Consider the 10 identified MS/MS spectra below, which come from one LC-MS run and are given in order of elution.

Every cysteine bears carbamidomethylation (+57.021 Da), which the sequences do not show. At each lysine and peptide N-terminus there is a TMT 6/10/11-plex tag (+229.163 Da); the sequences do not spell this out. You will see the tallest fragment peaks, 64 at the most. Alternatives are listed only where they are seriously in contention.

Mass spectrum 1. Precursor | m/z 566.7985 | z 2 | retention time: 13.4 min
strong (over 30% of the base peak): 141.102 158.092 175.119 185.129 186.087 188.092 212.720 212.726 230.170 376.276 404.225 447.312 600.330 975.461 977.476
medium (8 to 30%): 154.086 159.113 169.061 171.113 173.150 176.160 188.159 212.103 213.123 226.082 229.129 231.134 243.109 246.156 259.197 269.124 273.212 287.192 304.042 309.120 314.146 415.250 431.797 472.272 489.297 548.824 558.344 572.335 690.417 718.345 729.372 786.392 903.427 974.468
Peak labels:
- 175.119: y1 +R
- 246.156: y2 +A
- 404.225: y4 +GT
- 718.345: y7 +GQE
- 287.192: b1 +G
- 415.250: b2 +Q
- 472.272: b3 +G
- 600.330: b4 +Q
- 729.372: b5 +E
- 786.392: b6 +G
- 158.092: y1-NH3
- 229.129: y2-NH3
- 259.197: a1
- 572.335: a4
- 314.146: int. QGQ
- 230.170: tag ion
Leading candidate: GQGQEGTAR - 0.99
Elemental formula: C42[13C]4H78N15[15N]O17
Error: -1.0 ppm
Observed mass: 1131.582 Da

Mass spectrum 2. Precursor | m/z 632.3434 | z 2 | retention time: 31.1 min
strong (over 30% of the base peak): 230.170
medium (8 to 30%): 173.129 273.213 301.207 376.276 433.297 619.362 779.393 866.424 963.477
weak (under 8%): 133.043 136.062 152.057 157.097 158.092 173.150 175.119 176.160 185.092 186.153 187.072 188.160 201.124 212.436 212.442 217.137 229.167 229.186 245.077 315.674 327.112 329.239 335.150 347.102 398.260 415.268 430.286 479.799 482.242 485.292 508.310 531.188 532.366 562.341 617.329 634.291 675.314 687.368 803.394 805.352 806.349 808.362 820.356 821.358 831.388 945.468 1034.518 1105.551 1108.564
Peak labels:
- 376.276: y1 +K
- 433.297: y2 +G
- 562.341: y3 +E
- 619.362: y4 +G
- 779.393: y5 +C
- 866.424: y6 +S
- 963.477: y7 +P
- 482.242: y7(2+)
- 301.207: b1 +A
- 398.260: b2 +P
- 485.292: b3 +S
- 831.388: b6 +CGE
- 945.468: y7-H2O
- 273.213: a1
- 803.394: a6
- 157.097: int. PS-CO
- 185.092: int. PS
- 187.072: int. GE
- 347.102: int. CGE
- 531.188: int. PSCGE
- 133.043: Imm-C(cam)
- 230.170: tag ion
Leading candidate: APSCGEGK - 0.99
Elemental formula: C47[13C]8H92N12[15N]2O17S
Error: +2.2 ppm
Observed mass: 1262.672 Da

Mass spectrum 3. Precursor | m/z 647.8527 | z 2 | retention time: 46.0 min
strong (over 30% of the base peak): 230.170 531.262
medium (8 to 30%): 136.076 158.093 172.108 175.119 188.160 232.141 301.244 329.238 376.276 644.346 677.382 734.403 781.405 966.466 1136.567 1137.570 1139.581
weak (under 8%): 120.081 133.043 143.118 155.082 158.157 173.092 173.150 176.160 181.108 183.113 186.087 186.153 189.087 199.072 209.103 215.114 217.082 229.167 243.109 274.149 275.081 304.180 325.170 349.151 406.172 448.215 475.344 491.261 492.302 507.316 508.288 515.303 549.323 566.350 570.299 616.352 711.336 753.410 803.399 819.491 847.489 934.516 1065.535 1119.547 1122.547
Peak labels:
- 175.119: y1 +R
- 232.141: y2 +G
- 448.215: y4 +SE
- 803.399: y8
- 966.466: y9 +Y
- 329.238: b1 +V
- 492.302: b2 +Y
- 549.323: b3 +G
- 677.382: b4 +Q
- 734.403: b5 +G
- 847.489: b6 +L
- 934.516: b7 +S
- 158.093: y1-NH3
- 215.114: y2-NH3
- 301.244: a1
- 819.491: a6
- 243.109: int. GQG
- 349.151: int. YGQ
- 406.172: int. YGQG
- 136.076: Imm-Y
- 230.170: tag ion
Leading candidate: VYGQGLSEGR - 0.99
Elemental formula: C53[13C]4H92N15[15N]O18
Error: +2.2 ppm
Observed mass: 1293.691 Da

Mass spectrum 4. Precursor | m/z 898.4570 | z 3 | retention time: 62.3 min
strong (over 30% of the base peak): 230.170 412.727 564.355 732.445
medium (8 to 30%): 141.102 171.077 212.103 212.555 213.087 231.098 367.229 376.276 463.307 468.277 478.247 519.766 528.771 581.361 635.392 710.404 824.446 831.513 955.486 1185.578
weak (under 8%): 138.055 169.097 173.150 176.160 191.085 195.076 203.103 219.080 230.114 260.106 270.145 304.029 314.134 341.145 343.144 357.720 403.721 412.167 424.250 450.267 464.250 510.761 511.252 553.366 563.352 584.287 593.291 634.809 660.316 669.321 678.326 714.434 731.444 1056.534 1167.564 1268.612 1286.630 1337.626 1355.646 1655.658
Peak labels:
- 376.276: y1 +K
- 463.307: y2 +S
- 564.355: y3 +T
- 635.392: y4 +A
- 732.445: y5 +P
- 831.513: y6 +V
- 367.229: b1 +H
- 468.277: b2 +T
- 581.361: b3 +I
- 710.404: b4 +E
- 824.446: b5 +N
- 412.727: b5(2+)
- 955.486: b6 +M
- 478.247: b6(2+)
- 1056.534: b7 +T
- 528.771: b7(2+)
- 1185.578: b8 +E
- 593.291: b8(2+)
- 1286.630: b9 +T
- 714.434: y5-H2O
- 357.720: y5-H2O(2+)
- 450.267: b2-H2O
- 563.352: b3-H2O
- 403.721: b5-H2O(2+)
- 519.766: b7-H2O(2+)
- 1167.564: b8-H2O
- 584.287: b8-H2O(2+)
- 1268.612: b9-H2O
- 634.809: b9-H2O(2+)
- 1355.646: b10-H2O
- 678.326: b10-H2O(2+)
- 553.366: a3
- 141.102: int. PA-CO
- 169.097: int. PA
- 191.085: int. SM-CO
- 203.103: int. TE-CO
- 212.103: int. QT-H2O
- 213.087: int. TE-H2O
- 219.080: int. SM
- 230.114: int. QT
- 231.098: int. TE
- 260.106: int. MQ
- 270.145: int. PAT
- 230.170: tag ion
Leading candidate: HTIENMTETSMQTEVPATSK - 0.99
Elemental formula: C107[13C]8H191N27[15N]2O40S2
Error: +1.4 ppm
Observed mass: 2692.349 Da

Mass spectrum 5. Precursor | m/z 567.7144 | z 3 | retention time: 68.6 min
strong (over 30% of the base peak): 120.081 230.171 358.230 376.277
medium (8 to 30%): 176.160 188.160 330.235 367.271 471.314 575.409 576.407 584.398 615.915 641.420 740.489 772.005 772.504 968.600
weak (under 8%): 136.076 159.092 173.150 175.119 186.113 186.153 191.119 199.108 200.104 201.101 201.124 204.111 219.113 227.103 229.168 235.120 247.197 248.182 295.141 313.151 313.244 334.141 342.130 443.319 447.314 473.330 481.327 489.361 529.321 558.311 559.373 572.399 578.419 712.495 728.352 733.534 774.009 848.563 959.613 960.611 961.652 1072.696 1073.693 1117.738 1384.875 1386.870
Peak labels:
- 376.277: y1 +K
- 733.534: y2 +K
- 367.271: y2(2+)
- 848.563: y3 +D
- 961.652: y4 +I
- 481.327: y4(2+)
- 1117.738: y6 +GV
- 559.373: y6(2+)
- 615.915: y7(2+) +L
- 358.230: b1 +Q
- 471.314: b2 +I
- 584.398: b3 +L
- 641.420: b4 +G
- 740.489: b5 +V
- 968.600: b7 +ID
- 330.235: a1
- 443.319: a2
- 712.495: a5
- 230.171: tag ion
Leading candidate: QILGVIDKK - 0.99
Elemental formula: C70[13C]12H144N15[15N]3O19
Error: +2.6 ppm
Observed mass: 1700.121 Da

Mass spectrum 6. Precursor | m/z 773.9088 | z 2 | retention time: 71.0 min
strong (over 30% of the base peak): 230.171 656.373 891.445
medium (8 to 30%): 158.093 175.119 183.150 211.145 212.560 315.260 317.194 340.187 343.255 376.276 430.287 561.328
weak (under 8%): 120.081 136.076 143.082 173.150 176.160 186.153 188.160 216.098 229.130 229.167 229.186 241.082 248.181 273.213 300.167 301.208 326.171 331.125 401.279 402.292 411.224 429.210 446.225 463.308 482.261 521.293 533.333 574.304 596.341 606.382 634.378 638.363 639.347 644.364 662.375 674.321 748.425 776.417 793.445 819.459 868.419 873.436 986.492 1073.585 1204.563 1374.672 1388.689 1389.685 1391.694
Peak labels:
- 175.119: y1 +R
- 317.194: y3 +AA
- 656.373: y6 +PLE
- 986.492: y9 +TND
- 1204.563: y11 +SM
- 343.255: b1 +L
- 430.287: b2 +S
- 561.328: b3 +M
- 662.375: b4 +T
- 776.417: b5 +N
- 891.445: b6 +D
- 158.093: y1-NH3
- 229.130: y2-NH3
- 300.167: y3-NH3
- 429.210: y4-NH3
- 638.363: y6-H2O
- 639.347: y6-NH3
- 868.419: y8-NH3
- 644.364: b4-H2O
- 873.436: b6-H2O
- 315.260: a1
- 402.292: a2
- 533.333: a3
- 634.378: a4
- 748.425: a5
- 143.082: int. AA
- 183.150: int. PL-CO
- 211.145: int. PL
- 216.098: int. TN
- 326.171: int. DPL
- 331.125: int. TND
- 340.187: int. PLE
- 411.224: int. PLEA
- 482.261: int. PLEAA
- 230.171: tag ion
Leading candidate: LSMTNDPLEAAR - 0.99
Elemental formula: C62[13C]4H112N17[15N]O22S
Error: +0.4 ppm
Observed mass: 1545.803 Da

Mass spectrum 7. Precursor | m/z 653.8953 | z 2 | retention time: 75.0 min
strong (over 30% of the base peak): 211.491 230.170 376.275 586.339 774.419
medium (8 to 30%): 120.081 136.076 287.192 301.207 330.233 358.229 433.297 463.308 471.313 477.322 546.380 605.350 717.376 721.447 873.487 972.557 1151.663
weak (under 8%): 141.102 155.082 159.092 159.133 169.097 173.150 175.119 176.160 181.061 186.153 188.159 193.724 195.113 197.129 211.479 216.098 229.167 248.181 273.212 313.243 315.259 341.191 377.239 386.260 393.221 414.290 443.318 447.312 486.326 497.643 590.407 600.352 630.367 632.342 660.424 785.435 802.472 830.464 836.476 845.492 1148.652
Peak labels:
- 376.275: y1 +K
- 477.322: y2 +T
- 590.407: y3 +L
- 721.447: y4 +M
- 836.476: y5 +D
- 287.192: b1 +G
- 358.229: b2 +A
- 471.313: b3 +L
- 586.339: b4 +D
- 717.376: b5 +M
- 830.464: b6 +L
- 330.233: a2
- 443.318: a3
- 802.472: a6
- 230.170: tag ion
Leading candidate: GALDMLTK - 0.99
Elemental formula: C52[13C]8H105N11[15N]2O16S
Error: +2.2 ppm
Observed mass: 1305.776 Da

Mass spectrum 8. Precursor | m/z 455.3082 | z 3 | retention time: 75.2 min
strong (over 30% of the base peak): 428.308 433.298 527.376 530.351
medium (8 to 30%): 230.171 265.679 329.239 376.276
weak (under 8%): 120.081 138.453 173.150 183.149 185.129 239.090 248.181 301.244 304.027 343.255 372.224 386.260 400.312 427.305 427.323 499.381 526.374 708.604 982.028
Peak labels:
- 376.276: y1 +K
- 433.298: y2 +G
- 530.351: y3 +P
- 265.679: y3(2+)
- 329.239: b1 +V
- 428.308: b2 +V
- 527.376: b3 +V
- 301.244: a1
- 400.312: a2
- 499.381: a3
- 230.171: tag ion
Leading candidate: VVVPPLPGK - 0.99
Elemental formula: C60[13C]8H116N12[15N]2O14
Error: +1.7 ppm
Observed mass: 1362.903 Da

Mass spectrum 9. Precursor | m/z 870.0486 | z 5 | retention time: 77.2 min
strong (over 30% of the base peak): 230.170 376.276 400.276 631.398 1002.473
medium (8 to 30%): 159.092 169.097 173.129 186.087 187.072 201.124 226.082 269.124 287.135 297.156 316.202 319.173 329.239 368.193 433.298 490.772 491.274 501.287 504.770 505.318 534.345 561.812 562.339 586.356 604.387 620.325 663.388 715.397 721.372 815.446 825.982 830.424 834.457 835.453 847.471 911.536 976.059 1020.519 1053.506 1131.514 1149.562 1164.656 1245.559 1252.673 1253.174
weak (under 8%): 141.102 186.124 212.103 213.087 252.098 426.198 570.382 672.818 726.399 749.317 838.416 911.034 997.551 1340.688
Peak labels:
- 376.276: y1 +K
- 433.298: y2 +G
- 534.345: y3 +T
- 631.398: y4 +P
- 316.202: y4(2+)
- 1164.656: y9
- 825.982: y11(2+) +EK
- 911.034: y13(2+) +GI
- 1252.673: y19(2+)
- 835.453: y19(3+)
- 329.239: b1 +V
- 400.276: b2 +A
- 586.356: b3 +W
- 715.397: b4 +E
- 830.424: b5 +D
- 1002.473: b7 +GD
- 1131.514: b8 +E
- 1245.559: b9 +N
- 141.102: int. PA-CO
- 169.097: int. PA
- 173.129: int. TV-CO
- 186.087: int. GQ
- 187.072: int. EG
- 201.124: int. TV
- 269.124: int. GQT-H2O
- 287.135: int. GQT
- 297.156: int. PAQ
- 426.198: int. PAQE
- 159.092: Imm-W
- 230.170: tag ion
- 911.536: y13(2+) iso1
- 1253.174: y19(2+) iso1
Leading candidate: VAWEDGDENVGQTVIPAQEEEGIEKPAEVHPTGK - 0.90
Elemental formula: C182[13C]12H304N45[15N]3O64
Error: -5.9 ppm
Observed mass: 4345.207 Da

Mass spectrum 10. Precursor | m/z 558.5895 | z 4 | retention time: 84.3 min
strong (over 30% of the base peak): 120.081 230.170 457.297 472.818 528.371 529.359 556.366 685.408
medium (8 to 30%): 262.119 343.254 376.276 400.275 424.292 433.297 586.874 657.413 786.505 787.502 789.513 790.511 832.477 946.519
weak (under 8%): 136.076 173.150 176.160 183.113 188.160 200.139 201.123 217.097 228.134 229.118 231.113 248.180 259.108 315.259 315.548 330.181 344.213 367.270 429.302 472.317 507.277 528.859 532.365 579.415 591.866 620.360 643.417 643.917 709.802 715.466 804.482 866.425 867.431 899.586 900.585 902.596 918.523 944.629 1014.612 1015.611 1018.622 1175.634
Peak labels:
- 376.276: y1 +K
- 367.270: y2(2+) +K
- 424.292: y3(2+) +N
- 944.629: y4 +P
- 472.818: y4(2+)
- 315.548: y4(3+)
- 529.359: y5(2+) +L
- 586.874: y6(2+) +D
- 643.417: y7(2+) +I
- 343.254: b1 +L
- 400.275: b2 +G
- 457.297: b3 +G
- 556.366: b4 +V
- 685.408: b5 +E
- 832.477: b6 +F
- 946.519: b7 +N
- 315.259: a1
- 429.302: a3
- 528.371: a4
- 657.413: a5
- 804.482: a6
- 918.523: a7
- 200.139: int. NI-CO
- 201.123: int. VE-CO
- 228.134: int. NI
- 229.118: int. VE
- 262.119: int. FN
- 120.081: Imm-F
- 230.170: tag ion
Leading candidate: LGGVEFNIDLPNKK - 0.99
Elemental formula: C94[13C]12H174N21[15N]3O27
Error: -0.2 ppm
Observed mass: 2230.329 Da

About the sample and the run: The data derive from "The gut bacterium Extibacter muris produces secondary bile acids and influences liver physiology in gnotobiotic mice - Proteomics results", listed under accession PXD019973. Source species: Mus musculus. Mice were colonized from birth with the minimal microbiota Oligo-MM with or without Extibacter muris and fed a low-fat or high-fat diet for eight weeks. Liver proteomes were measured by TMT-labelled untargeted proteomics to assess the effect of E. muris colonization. Conditions of this sample: material: liver. Cleaved with trypsin. The spectra were recorded on Q Exactive HF.